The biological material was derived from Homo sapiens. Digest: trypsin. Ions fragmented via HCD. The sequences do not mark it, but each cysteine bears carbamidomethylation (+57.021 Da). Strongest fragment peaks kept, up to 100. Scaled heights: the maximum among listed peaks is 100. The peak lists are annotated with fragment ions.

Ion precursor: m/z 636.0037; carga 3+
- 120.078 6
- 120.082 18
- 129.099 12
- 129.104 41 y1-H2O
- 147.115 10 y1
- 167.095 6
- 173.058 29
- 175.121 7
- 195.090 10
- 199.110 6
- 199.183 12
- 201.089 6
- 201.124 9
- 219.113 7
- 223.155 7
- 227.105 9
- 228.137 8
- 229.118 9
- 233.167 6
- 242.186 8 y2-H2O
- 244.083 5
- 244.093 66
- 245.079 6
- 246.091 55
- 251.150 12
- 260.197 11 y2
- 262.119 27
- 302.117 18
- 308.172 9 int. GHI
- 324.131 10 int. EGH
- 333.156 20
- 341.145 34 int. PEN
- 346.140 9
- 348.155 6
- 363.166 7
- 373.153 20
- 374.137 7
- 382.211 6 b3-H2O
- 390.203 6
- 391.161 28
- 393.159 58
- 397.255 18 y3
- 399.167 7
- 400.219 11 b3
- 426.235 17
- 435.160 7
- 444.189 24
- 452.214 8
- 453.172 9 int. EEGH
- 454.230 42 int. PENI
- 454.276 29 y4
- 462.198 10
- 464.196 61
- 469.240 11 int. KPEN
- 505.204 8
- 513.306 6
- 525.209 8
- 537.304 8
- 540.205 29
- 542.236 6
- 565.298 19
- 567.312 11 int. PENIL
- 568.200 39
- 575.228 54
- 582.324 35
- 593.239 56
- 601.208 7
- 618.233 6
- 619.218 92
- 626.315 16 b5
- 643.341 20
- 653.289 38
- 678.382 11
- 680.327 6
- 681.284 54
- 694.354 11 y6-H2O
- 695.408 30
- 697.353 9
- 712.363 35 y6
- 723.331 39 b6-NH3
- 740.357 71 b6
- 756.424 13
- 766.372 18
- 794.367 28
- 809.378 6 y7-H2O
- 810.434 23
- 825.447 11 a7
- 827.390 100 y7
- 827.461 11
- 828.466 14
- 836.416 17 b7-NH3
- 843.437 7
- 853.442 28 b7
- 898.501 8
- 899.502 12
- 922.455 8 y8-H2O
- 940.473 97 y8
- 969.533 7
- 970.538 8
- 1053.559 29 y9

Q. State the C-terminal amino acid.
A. Lysine [K].

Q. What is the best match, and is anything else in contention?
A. [Carbamyl]-DLKPENILLDEEGHIK [99%]